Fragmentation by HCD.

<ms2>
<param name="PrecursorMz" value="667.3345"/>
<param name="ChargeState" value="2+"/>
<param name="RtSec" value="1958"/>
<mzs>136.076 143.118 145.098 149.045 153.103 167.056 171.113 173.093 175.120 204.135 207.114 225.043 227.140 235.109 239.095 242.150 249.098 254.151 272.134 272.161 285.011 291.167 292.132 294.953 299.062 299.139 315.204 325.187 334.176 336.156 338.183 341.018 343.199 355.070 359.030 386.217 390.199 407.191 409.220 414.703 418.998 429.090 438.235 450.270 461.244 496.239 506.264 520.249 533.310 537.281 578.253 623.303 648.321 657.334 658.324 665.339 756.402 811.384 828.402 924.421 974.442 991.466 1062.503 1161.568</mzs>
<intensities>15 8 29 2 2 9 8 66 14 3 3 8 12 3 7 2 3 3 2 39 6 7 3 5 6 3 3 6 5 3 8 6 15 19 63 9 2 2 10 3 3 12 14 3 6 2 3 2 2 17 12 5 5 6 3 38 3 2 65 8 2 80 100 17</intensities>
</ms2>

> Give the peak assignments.
175.120 y1, 338.183 y2, 409.220 y3, 537.281 y4, 665.339 y5, 828.402 y6, 414.703 y6^2, 991.466 y7, 496.239 y7^2, 1062.503 y8, 1161.568 y9, 173.093 b2, 272.161 b3, 343.199 b4, 506.264 b5, 520.249 y4-17, 974.442 y7-17, 254.151 b3-18, 325.187 b4-18, 145.098 a2, 315.204 a4, 658.324 prec-18^2, 143.118 int. AV-28, 171.113 int. AV, 207.114 int. AY-28, 235.109 int. AY, 242.150 int. AVA, 292.132 int. YQ, 334.176 int. VAY, 136.076 Y immonium

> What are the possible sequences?
TAVAYYQQAYR
Estimated confidence: confident, 99%

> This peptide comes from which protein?
Transcription factor IIIB 50 kDa subunit (BRF2, Q9HAW0), residues 92 to 102.